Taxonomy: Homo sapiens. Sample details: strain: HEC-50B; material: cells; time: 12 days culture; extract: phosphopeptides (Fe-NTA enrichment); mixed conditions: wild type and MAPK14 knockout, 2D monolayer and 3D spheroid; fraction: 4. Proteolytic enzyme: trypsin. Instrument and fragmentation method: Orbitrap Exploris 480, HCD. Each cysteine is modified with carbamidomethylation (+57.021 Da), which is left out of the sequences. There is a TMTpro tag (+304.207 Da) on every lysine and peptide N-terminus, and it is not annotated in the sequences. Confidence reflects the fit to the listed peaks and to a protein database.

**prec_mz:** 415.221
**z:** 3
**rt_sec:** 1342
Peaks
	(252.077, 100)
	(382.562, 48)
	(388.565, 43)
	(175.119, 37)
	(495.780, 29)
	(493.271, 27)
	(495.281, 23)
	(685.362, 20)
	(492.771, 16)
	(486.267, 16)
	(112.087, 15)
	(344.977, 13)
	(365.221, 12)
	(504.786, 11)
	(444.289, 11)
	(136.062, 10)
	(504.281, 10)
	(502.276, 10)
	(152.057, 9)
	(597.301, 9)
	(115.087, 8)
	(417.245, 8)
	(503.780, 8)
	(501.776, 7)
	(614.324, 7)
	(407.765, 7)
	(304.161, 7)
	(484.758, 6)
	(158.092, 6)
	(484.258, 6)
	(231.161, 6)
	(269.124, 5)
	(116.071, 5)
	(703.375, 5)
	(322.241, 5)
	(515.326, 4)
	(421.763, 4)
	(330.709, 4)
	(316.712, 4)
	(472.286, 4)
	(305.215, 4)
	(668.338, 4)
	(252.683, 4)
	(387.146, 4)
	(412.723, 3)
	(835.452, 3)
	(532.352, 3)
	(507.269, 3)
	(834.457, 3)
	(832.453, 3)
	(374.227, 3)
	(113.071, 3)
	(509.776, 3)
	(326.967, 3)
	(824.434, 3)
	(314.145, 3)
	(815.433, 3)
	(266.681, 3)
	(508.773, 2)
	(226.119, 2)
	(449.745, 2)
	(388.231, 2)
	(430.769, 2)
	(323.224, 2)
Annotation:
y1 175.119
y2 304.161
y3 417.245
b1^2+ 231.161
b2 532.352
b2^2+ 266.681
b3^2+ 330.709
y1-NH3 158.092
y4-H3PO4 486.267
y5-H3PO4 614.324
y6-H3PO4 685.362
b2-NH3 515.326
b4-H3PO4^2+ 365.221
b5-H3PO4^2+ 421.763
precursor-H3PO4^3+ 382.562
Imm-R-NH3 112.087
intact tag 305.215
Rank 1: RAQS(+79.97)IER
ID confidence: high
Modified residues: phosphorylation on S4 | Molecular formula: C42[13C]7H88N15[15N]2O18P | Theoretical neutral mass: 1242.6406 Da | Explained intensity: 31% | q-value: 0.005 | Protein's organism: Homo sapiens | Neutral mass: 1242.641 Da | Order not shown by the fragments: none